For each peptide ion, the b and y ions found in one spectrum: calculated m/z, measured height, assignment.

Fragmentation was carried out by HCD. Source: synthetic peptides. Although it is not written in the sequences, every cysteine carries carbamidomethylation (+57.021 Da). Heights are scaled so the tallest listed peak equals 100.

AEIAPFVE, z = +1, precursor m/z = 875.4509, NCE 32
148.060 2 y1
201.087 32 b2
247.129 25 y2
314.171 47 b3
385.208 12 b4
394.197 10 y3
482.261 3 b5
491.250 100 y4
562.287 13 y5
629.329 5 b6
728.398 3 b7

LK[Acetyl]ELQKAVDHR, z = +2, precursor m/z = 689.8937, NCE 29
175.119 12 y1
284.197 23 b2
312.178 100 y2
413.239 22 b3
427.205 8 y3
526.324 5 b4
548.299 10 y9++
597.310 16 y5
633.352 12 y10++
654.382 4 b5
725.405 15 y6
782.477 2 b6
853.464 15 y7
952.583 6 b8
966.548 15 y8
1067.609 47 b9
1095.591 21 y9
1204.668 6 b10

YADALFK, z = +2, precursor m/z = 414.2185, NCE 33
147.113 44 y1
235.108 20 b2
294.181 100 y2
350.135 10 b3
407.265 20 y3
421.172 4 b4
478.302 34 y4
593.329 54 y5
664.366 76 y6

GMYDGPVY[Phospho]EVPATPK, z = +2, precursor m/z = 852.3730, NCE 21
147.113 2 y1
189.069 12 b2
244.166 39 y2
345.213 7 y3
352.133 8 b3
416.250 3 y4
467.159 22 b4
513.303 100 y5
524.181 14 b5
590.786 43 y10++
612.372 10 y6
619.297 53 y11++
676.810 44 y12++
720.302 13 b7
741.414 15 y7
758.342 89 y13++
823.862 4 y14++
963.332 8 b8
984.444 19 y8
1092.374 8 b9
1180.565 37 y10
1191.443 52 b10
1237.586 38 y11
1352.613 14 y12
1460.580 13 b13

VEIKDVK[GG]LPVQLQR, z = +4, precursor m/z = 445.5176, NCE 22
175.119 6 y1
208.634 4 y3++
229.118 35 b2
272.664 9 y4++
303.178 25 y2
342.202 5 b3
347.210 2 b8+++
370.724 15 y6++
379.561 19 b9+++
412.583 9 b10+++
416.262 99 y3
427.266 5 y7++
455.270 11 b11+++
463.769 4 b7++
492.964 2 b12+++
517.651 14 y12+++
520.311 17 b8++
544.320 100 y4
548.335 10 y8++
560.665 10 y13+++
568.837 17 b9++
585.324 3 b5
618.372 37 b10++
643.389 5 y5
682.401 12 b11++
684.393 8 b6
740.441 15 y6
1039.615 5 b8